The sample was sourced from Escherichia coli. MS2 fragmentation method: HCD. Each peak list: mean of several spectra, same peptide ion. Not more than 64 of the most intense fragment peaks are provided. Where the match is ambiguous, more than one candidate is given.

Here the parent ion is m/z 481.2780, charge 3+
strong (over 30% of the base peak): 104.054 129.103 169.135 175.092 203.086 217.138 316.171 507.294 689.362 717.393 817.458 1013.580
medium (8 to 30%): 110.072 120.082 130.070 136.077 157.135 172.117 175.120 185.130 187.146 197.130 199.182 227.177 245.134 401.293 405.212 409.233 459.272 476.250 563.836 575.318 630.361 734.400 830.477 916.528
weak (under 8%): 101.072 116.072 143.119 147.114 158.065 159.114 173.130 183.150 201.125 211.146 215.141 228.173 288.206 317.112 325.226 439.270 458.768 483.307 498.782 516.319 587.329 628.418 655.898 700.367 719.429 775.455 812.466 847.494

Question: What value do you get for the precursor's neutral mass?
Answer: The value is 1440.812 Da, the product of (m/z − 1.00728) and 3.

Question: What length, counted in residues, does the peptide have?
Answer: A total of 13 residues.

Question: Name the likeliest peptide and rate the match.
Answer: MALIPVKNVATER
Est. probability: 0.99

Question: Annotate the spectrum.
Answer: 104.054 = imm. M, 157.135 = int. AL-28, 169.135 = int. PV-28, 175.092 = a2, 175.120 = y1, 183.150 = int. IP-28, 185.130 = int. AL, 197.130 = int. PV, 199.182 = int. LI-28, 203.086 = b2, 211.146 = int. IP, 227.177 = int. LI, 228.173 = int. VK, 316.171 = b3, 325.226 = int. PVK, 405.212 = y3, 409.233 = y7^2, 439.270 = int. PVKN, 458.768 = y8^2, 476.250 = y4, 498.782 = y9-17^2, 507.294 = y9^2, 563.836 = y10^2, 575.318 = y5, 655.898 = y12^2, 689.362 = y6, 817.458 = y7, 916.528 = y8, 1013.580 = y9